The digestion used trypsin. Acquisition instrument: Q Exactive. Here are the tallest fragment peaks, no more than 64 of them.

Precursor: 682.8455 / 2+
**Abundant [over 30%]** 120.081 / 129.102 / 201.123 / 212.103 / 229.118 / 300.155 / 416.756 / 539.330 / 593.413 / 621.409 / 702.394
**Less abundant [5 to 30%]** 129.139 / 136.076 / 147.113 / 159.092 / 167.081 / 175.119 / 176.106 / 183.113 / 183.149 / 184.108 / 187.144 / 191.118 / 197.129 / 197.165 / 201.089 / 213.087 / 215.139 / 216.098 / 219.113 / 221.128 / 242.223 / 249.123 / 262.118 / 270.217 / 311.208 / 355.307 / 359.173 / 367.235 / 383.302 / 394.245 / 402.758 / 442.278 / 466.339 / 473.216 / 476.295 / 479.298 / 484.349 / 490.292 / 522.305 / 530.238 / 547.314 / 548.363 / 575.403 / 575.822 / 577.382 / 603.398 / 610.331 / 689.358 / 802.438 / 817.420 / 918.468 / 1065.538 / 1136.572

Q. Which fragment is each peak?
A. y1+ +R 175.119, y4+ +PLG 442.278, y5+ +P 539.330, y6+ +Y 702.394, y7+ +D 817.420, y8+ +T 918.468, y9+ +F 1065.538, y10+ +A 1136.572, b2+ +VE 229.118, b3+ +A 300.155, y5-NH3+ 522.305, a2+ 201.123, internal-AF-CO 191.118, internal-AF 219.113, internal-FT-CO 221.128, internal-FT 249.123, immonium F 120.081, immonium Y 136.076

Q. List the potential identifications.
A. VEAFTDYPPLGR
How sure: 99%

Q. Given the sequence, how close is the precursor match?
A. Compared with the calculated m/z (682.8459), the error amounts to -0.6 ppm.